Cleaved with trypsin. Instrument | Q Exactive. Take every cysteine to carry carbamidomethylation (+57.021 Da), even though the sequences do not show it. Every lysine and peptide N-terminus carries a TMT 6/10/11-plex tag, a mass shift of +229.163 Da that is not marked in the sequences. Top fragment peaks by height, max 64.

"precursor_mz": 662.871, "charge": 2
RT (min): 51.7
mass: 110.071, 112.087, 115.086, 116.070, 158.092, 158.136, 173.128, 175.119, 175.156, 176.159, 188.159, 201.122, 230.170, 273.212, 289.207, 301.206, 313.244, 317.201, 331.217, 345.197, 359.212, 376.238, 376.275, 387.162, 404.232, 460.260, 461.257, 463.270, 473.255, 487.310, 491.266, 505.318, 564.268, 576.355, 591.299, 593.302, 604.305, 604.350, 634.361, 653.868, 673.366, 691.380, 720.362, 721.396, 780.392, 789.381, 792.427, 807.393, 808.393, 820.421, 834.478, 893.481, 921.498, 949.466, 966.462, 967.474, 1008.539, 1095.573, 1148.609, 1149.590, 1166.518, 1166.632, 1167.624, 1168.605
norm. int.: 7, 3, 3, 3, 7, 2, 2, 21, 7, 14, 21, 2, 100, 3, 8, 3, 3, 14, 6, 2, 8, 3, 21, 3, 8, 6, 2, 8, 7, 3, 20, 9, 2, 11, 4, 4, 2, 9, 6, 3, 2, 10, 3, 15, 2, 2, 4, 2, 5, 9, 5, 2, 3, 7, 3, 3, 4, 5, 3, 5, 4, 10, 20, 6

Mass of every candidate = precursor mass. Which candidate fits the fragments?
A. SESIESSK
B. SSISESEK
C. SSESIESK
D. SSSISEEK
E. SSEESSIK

The answer is D.

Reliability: near certain
Ions assigned: 230.170 = intact tag, 289.207 = a1, 317.201 = b1, 376.238 = a2, 376.275 = y1, 404.232 = b2, 461.257 = y6^2, 463.270 = a3, 473.255 = b3-H2O, 487.310 = y2-H2O, 491.266 = b3, 505.318 = y2, 576.355 = a4, 604.350 = b4, 634.361 = y3, 653.868 = p-H2O^2, 673.366 = b5-H2O, 691.380 = b5, 721.396 = y4, 792.427 = a6, 820.421 = b6, 834.478 = y5, 921.498 = y6, 949.466 = b7, 1008.539 = y7